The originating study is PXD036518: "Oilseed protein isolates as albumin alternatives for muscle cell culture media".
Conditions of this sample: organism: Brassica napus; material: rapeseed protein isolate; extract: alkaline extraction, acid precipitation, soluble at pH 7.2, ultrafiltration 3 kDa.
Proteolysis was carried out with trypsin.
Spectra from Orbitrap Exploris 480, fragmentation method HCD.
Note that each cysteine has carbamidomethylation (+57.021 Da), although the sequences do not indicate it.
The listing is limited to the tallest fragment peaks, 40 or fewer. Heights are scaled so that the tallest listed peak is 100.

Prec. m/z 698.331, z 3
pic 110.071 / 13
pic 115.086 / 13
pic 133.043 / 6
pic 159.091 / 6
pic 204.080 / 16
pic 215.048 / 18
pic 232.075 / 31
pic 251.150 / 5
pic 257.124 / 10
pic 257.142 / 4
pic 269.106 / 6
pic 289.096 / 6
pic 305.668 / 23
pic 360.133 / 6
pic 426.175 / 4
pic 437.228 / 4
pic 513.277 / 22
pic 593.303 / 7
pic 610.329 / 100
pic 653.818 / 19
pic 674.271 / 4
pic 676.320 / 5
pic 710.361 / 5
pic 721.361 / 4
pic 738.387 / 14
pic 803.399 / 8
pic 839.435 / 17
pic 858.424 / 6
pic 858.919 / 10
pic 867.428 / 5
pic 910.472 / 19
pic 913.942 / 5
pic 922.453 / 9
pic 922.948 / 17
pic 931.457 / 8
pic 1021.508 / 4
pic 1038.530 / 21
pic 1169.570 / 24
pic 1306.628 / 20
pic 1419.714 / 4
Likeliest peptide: ACQQWIHMQATQPPSGPR
Confidence in the match: 0.99
Modifications: only the fixed ones
Elemental formula: C89H137N29O26S2
Explained intensity: 92%
Bond coverage: 12 of 17
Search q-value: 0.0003
Precursor neutral mass: 2091.971 Da
Stretches of unproven order: A1-C2, P14-R18
Fragment matches: 110.071 -> H immonium, 133.043 -> C(cam) immonium, 159.091 -> W immonium, 204.080 -> a2, 232.075 -> b2, 251.150 -> internal IH, 257.124 -> internal QQ, 257.142 -> y5²⁺, 269.106 -> internal HM, 289.096 -> internal CQ, 305.668 -> y6²⁺, 360.133 -> b3, 437.228 -> internal WIH, 513.277 -> y5, 593.303 -> y6-NH3, 610.329 -> y6, 653.818 -> y12²⁺, 674.271 -> b5, 710.361 -> y13²⁺, 721.361 -> y7-NH3, 738.387 -> y7, 803.399 -> y14²⁺, 839.435 -> y8, 858.424 -> y15-H2O²⁺, 858.919 -> y15-NH3²⁺, 867.428 -> y15²⁺, 910.472 -> y9, 922.453 -> y16-H2O²⁺, 922.948 -> y16-NH3²⁺, 931.457 -> y16²⁺, 1021.508 -> y10-NH3, 1038.530 -> y10, 1169.570 -> y11, 1306.628 -> y12, 1419.714 -> y13